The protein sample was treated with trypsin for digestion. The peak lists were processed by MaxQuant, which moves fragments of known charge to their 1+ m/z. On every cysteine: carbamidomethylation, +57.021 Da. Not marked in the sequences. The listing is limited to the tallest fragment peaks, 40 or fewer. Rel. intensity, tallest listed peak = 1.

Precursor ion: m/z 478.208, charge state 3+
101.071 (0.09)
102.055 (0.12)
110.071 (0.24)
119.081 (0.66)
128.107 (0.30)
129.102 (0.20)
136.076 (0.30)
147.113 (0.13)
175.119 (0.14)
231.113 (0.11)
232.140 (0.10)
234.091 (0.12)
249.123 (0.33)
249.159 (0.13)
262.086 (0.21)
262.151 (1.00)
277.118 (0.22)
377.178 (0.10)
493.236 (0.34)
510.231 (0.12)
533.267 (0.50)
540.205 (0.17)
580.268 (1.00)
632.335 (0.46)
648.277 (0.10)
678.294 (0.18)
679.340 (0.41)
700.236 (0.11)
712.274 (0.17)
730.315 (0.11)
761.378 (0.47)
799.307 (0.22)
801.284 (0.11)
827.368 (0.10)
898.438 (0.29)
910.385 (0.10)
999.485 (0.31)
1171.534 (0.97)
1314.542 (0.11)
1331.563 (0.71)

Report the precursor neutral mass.
Computed: 1431.602 Da. Method: (m/z − 1.00728) × 3.

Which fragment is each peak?
175.119 (y1+ +R); 262.151 (y2+ +S); 377.178 (y3+ +D); 533.267 (y5+ +GV); 632.335 (y6+ +V); 761.378 (y7+ +E); 898.438 (y8+ +H); 999.485 (y9+ +T); 1171.534 (y11+ +GD); 1331.563 (y12+ +C); 262.086 (b2+ +TC); 801.284 (b7+); 1314.542 (y12-NH3+); 234.091 (a2+); 102.055 (imm. E); 110.071 (imm. H)

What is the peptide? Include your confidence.
1) TCGDTHEVGVDSR 0.99

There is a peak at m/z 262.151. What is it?
mz=262.151; ion=y2+; description=the last 2 residues (SR), charge 1+

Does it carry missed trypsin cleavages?
No missed cleavages.